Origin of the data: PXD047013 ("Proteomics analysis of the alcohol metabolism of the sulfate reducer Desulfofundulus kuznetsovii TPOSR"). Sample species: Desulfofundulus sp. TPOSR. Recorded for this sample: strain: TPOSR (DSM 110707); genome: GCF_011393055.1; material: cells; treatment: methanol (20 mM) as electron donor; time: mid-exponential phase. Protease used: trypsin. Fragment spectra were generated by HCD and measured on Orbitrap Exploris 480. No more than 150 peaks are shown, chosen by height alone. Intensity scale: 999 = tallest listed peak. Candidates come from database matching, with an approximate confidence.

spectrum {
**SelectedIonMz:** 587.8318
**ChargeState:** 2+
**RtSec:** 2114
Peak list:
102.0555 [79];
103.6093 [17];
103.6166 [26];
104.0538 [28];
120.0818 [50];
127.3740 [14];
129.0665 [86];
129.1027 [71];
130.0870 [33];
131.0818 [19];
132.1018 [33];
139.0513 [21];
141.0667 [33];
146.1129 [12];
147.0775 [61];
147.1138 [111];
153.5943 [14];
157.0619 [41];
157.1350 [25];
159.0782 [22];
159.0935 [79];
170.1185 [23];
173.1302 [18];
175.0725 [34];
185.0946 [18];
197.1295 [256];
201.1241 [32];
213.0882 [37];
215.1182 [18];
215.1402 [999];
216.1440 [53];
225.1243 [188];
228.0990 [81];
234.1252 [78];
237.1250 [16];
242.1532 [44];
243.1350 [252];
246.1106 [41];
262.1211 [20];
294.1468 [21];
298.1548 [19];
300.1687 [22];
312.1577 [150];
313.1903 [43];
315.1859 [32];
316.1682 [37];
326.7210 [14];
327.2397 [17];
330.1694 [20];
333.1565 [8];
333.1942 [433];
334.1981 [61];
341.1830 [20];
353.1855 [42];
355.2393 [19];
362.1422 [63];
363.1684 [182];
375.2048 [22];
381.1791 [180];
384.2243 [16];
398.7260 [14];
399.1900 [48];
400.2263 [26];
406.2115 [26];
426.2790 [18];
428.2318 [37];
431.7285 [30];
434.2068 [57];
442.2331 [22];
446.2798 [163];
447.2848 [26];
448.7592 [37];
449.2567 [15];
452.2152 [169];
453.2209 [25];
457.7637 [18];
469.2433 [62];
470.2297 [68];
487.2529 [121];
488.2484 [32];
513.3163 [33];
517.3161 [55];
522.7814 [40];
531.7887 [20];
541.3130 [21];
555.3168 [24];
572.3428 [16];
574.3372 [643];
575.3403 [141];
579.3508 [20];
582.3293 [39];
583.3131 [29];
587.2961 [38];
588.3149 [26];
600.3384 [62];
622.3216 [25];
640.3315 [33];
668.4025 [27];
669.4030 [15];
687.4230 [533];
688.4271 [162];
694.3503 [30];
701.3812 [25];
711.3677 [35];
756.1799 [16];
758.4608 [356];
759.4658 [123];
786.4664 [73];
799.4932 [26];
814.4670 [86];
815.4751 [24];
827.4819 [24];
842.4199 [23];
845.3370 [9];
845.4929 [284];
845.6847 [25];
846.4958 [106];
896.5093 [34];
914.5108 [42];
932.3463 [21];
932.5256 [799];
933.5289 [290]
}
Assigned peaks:
a2 215.1402
y9 932.5256
y5 574.3372
y6 687.4230
y2 333.1942
y7 758.4608
y9 iso1 933.5289
y8 845.4929
b2 243.1350
b2-H2O 225.1243
y3 446.2798
y6 iso1 688.4271
b3-H2O 312.1577
y5 iso1 575.3403
y7 iso1 759.4658
y1 147.1138
y8 iso1 846.4958
GA internal 129.0665
SSA-H2O internal 228.0990
a1 102.0555
immonium W 159.0935
y1-H2O 129.1027
b5-H2O 470.2297
SS-CO internal 147.0775
y2 iso1 334.1981
y4 517.3161
a2 iso1 216.1440
b4-H2O 399.1900
ALG internal 242.1532
ALGA internal 313.1903
y9-H2O 914.5108
SS-H2O internal 157.0619
SSA internal 246.1106
GAIW internal 428.2318
y2-NH3 316.1682
b8-H2O 711.3677
SS internal 175.0725
SA-H2O internal 141.0667
y1-NH3 130.0870
b7-H2O 640.3315
y2-H2O 315.1859
LS internal 201.1241
b6-H2O 583.3131
y3 iso1 447.2848
y8-H2O 827.4819
SA internal 159.0782
b3 330.1694
SA-CO internal 131.0818
LS-CO internal 173.1302
y9-H2O^2 457.7637
Proposed peptide: ELSSALGAIWK
Conf.: 99%
Mods: none; Error: +8.2 ppm; Intensity explained: 72%; Cleavages seen: 9 of 10; From protein: Methionine--tRNA ligase (metG, A0A1M6HVC8); Location: 403-413; Measured neutral mass: 1173.649 Da; Residues whose order the peaks leave open: E1-L2